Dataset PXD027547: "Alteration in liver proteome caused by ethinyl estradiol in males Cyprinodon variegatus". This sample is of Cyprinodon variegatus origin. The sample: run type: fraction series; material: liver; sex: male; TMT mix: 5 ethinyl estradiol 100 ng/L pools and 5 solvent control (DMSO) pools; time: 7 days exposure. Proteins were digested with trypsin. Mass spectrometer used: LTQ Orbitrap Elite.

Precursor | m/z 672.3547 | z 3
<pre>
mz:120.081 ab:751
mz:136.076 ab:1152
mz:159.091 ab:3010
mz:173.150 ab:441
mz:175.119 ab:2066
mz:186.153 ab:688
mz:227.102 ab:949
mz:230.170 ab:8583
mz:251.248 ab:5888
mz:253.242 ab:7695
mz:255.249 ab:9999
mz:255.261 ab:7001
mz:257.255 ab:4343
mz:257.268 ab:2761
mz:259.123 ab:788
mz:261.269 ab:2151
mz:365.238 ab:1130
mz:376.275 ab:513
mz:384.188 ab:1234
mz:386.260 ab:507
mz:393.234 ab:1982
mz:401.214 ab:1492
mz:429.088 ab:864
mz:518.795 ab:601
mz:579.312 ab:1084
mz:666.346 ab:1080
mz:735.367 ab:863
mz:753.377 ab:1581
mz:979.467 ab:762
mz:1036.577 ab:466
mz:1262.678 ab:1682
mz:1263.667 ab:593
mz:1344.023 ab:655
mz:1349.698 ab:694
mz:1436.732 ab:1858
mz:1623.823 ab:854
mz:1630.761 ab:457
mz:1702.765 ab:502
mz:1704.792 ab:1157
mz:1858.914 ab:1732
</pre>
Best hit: (+229.16)-YWSSPEMFK(+229.16)PER (very high)
Modifications: a TMT 6/10/11-plex tag on the N-terminus and a TMT 6/10/11-plex tag on K9
Monoisotopic mass: 2014.0388 Da
Matched intensity: 39%
Backbone bonds with an ion: 7 of 11
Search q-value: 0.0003
Protein match: unspecific monooxygenase (A0A3Q2CTM9)
Species: Cyprinodon variegatus
Precursor neutral mass: 2014.042 Da
Residues the ladder does not order: P5-E6, M7-K9, P10-E11
Peak assignments:
imm. F 120.08
imm. Y 136.08
imm. W 159.09
y1 175.12
cleaved tag 230.17
a1 365.24
y3-NH3 384.19
b1 393.23
y3 401.21
y6^2 518.80
b2 579.31
b3 666.35
b4-H2O 735.37
b4 753.38
b6 979.47
y6 1036.58
y8 1262.68
y9 1349.70
y10 1436.73